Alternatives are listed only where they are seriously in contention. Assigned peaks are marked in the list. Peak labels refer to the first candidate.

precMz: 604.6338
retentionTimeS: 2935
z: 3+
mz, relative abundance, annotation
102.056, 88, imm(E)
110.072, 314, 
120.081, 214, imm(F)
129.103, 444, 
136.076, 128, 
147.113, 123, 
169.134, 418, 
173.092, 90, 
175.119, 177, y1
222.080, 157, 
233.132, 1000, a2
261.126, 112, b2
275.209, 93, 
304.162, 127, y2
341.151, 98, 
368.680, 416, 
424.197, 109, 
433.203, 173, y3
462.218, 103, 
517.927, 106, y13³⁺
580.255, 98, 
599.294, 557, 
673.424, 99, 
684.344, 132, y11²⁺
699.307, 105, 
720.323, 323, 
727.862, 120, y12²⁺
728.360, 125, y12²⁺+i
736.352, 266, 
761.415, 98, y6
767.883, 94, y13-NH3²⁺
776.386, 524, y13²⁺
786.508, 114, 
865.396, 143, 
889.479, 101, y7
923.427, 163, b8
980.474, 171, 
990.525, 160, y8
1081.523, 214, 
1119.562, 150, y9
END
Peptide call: M[Oxidation]LPSTFETQSLKEER
Confidence: 0.99
Monoisotopic mass: 1810.8771 Da
Mass error: +1.4 ppm
Matched intensity: 44%
Bond coverage: 10 of 14
From protein: Mitochondrial proton/calcium exchanger protein (LETM1, O95202)
Order not fixed by the main ion series: M1-L2, T5-F6, S10-K12

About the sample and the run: The material is from Homo sapiens. Sample details: material: bladder tissue; method: LC-MS/MS, Q Exactive HF. MS/MS fragmentation: HCD.